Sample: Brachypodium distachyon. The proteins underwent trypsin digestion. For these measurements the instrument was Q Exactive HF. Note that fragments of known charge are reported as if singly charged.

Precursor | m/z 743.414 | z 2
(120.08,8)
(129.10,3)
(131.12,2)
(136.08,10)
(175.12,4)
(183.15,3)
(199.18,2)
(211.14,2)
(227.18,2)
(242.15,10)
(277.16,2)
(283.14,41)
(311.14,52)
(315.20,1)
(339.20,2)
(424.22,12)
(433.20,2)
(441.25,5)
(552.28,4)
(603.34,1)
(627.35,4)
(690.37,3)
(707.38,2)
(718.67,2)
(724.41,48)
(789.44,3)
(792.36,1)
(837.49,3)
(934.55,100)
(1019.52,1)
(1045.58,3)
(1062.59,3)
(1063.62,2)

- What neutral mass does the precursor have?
  1484.813 Da, i.e. (m/z − 1.00728) × 2.

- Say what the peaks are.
  175.12 = y1 | 627.35 = y7 | 724.41 = y8 | 837.49 = y9 | 934.55 = y10 | 311.14 = b2 | 424.22 = b3 | 552.28 = b4 | 707.38 = y8-NH3 | 1045.58 = y11-NH3 | 283.14 = a2 | 183.15 = PL-CO internal | 211.14 = PL internal | 242.15 = LQ internal | 277.16 = YL internal | 339.20 = LQP internal | 120.08 = Imm-F | 136.08 = Imm-Y

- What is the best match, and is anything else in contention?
  FYLQPLPPAAAAAR [99%]

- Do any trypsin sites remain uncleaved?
  No site was missed.